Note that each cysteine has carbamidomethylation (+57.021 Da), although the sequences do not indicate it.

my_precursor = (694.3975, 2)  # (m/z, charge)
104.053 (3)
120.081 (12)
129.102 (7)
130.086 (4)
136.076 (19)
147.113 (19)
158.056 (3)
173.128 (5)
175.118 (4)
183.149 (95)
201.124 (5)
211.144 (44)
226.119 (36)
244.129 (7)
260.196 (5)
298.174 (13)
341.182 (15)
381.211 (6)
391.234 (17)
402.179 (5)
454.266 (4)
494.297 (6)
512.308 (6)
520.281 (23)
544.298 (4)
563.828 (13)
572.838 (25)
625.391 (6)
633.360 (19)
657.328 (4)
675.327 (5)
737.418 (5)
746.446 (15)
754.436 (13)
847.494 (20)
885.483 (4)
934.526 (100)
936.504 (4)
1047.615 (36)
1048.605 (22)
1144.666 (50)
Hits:
1. (carb)-SLPLSTLIEMLK [fairly confident, 85%]
Modified residues: carbamylation on the N-terminus
Backbone bonds with an ion: 10 of 11
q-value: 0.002
Protein: Metacaspase (SHCRBa_190_D01_R_300, A0A059Q2Q7)
Neutral mass: 1386.780 Da
Residues whose order the peaks leave open: S1-L2
Assigned peaks:
104.053 (3) Imm-M
120.081 (12) none
129.102 (7) y(1)-H2O
130.086 (4) y(1)-NH3
136.076 (19) none
147.113 (19) y(1)
158.056 (3) none
173.128 (5) int. LS-CO
175.118 (4) none
183.149 (95) int. LP-CO
201.124 (5) int. LS
211.144 (44) int. LP
226.119 (36) b(2)-H2O
244.129 (7) b(2)
260.196 (5) y(2)
298.174 (13) int. PLS
341.182 (15) b(3)
381.211 (6) none
391.234 (17) y(3)
402.179 (5) none
454.266 (4) b(4)
494.297 (6) none
512.308 (6) int. PLSTL
520.281 (23) y(4)
544.298 (4) none
563.828 (13) y(10)-H2O++
572.838 (25) y(10)++
625.391 (6) int. PLSTLI
633.360 (19) y(5)
657.328 (4) none
675.327 (5) none
737.418 (5) b(7)-H2O
746.446 (15) y(6)
754.436 (13) none
847.494 (20) y(7)
885.483 (4) none
934.526 (100) y(8)
936.504 (4) none
1047.615 (36) y(9)
1048.605 (22) none
1144.666 (50) y(10)

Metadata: The peptides result from digestion with trypsin. Instrument = Q Exactive.